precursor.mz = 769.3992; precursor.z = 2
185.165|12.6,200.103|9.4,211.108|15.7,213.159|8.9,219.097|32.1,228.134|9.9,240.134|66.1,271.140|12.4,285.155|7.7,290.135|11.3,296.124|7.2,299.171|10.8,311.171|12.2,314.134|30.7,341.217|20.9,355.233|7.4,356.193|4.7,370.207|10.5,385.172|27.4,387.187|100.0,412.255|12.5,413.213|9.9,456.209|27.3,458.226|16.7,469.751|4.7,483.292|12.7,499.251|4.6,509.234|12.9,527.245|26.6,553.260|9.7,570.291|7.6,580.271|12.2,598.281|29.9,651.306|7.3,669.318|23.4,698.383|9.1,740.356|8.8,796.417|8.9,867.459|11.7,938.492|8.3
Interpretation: IVQAAPTDAAAAAPAAE 99%
Modified residues: none
Chemical formula: C66H108N18O24
Theoretical neutral mass: 1536.7784 Da
Share of listed intensity explained: 73%
Bonds covered: 11 of 16
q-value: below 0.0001
Source protein: 40S ribosomal protein S25 (LMXM_25_1190, E9AXJ8)
Location: 104-120
Annotation:
185.165 a2
213.159 b2
219.097 y2
240.134 internal AAP
271.140 internal QAA
285.155 internal AAAA
290.135 y3
296.124 internal PTD-18
299.171 internal VQA
311.171 internal AAAP
314.134 internal PTD
341.217 b3
370.207 internal VQAA
385.172 internal APTD
387.187 y4
412.255 b4
456.209 internal PTDAA
458.226 y5
483.292 b5
527.245 internal PTDAAA
796.417 b8
867.459 b9
938.492 b10

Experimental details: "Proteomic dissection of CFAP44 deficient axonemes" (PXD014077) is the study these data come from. The sample was taken from Leishmania mexicana MHOM/GT/2001/U1103. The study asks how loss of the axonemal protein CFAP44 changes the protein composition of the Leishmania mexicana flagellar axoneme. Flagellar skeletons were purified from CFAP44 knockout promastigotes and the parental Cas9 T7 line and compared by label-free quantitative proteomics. Sample details: strain: MHOM/GT/2001/U1103 Cas9 T7; material: flagellar skeletons (axonemes) of promastigotes; genotype: parental (Cas9 T7); extract: detergent- and salt-insoluble flagellar skeleton fraction. Protein cleavage by trypsin. Peptides were fragmented with HCD and the spectra were recorded on Q Exactive.